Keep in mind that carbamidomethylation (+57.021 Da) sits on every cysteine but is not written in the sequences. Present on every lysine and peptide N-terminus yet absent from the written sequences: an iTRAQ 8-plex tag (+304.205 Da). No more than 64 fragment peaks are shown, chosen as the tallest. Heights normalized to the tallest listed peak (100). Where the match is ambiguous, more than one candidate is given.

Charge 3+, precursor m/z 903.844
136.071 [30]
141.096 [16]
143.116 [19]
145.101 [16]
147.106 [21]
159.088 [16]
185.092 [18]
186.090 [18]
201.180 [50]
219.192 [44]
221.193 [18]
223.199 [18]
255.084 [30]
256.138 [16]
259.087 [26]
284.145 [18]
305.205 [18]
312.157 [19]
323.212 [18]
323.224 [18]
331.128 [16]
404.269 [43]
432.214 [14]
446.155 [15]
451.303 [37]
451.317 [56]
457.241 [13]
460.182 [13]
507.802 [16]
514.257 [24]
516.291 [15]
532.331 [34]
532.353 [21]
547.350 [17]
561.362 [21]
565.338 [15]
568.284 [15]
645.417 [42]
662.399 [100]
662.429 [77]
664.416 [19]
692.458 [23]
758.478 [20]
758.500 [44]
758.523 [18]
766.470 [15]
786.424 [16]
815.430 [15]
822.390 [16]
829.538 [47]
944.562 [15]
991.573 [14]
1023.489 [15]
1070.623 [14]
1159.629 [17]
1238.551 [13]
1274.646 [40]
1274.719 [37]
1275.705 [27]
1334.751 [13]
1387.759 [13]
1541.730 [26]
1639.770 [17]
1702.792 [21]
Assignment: VQILADSGADLLAFETVPNK
P(correct): 90%
Modifications: only the fixed ones
Measured neutral mass: 2708.510 Da
Residues the ladder does not order: V1-Q2, S7-L11, L12-N19
Ions assigned: {"y1": 451.317, "b2": 532.331, "b3": 645.417, "b4": 758.500, "b5": 829.538, "b6": 944.562, "b11": 1387.759}

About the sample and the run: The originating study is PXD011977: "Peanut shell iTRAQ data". Sampled organism(s): Arachis hypogaea. Sample details: run type: fraction series; material: shell; extract: high-pH reversed-phase peptide fraction; itraq channels: mixed treatment conditions. Digestion: trypsin. For these measurements the instrument was TripleTOF 5600.